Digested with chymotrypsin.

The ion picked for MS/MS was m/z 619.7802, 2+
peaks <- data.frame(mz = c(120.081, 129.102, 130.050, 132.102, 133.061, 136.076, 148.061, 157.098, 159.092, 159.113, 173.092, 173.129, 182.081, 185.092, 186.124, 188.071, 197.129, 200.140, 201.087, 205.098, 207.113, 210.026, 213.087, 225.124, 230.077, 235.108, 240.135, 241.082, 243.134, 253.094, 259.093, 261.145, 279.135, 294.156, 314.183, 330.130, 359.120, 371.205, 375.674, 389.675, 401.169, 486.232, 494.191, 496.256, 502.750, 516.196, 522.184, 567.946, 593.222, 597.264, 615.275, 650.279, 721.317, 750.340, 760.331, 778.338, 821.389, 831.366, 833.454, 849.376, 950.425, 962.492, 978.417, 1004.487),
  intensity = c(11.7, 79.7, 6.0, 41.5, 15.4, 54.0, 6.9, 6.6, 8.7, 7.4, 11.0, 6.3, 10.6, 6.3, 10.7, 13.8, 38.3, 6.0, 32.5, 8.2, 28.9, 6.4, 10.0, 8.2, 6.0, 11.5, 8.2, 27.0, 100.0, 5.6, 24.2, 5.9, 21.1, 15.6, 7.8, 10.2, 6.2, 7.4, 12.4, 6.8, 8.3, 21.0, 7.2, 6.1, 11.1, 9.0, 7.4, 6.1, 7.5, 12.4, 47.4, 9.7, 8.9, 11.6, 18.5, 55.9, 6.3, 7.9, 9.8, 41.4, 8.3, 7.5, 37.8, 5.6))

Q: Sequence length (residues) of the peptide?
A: 12 residues.

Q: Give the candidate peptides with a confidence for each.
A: AGKGGDEYAEEL
Reliability: confident

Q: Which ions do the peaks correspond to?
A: y1 (132.10), Imm-Y (136.08), int. AE-CO (173.09), int. GK (186.12), int. AE (201.09), int. GGD (230.08), b6-NH3^2 (235.11), b3-NH3 (240.14), int. EE-H2O (241.08), y2-H2O (243.13), int. EE (259.09), y2 (261.15), b4 (314.18), int. AEE (330.13), int. GGDE (359.12), b5 (371.21), b8^2 (389.68), b6 (486.23), b7-H2O (597.26), b7 (615.28), a8 (750.34), b8-H2O (760.33), b8 (778.34), b9-H2O (831.37), b9 (849.38), a10 (950.43), b10 (978.42)

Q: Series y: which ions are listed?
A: y1 and y2.

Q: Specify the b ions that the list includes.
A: b4, b5, b6, b7, b8, b9 and b10.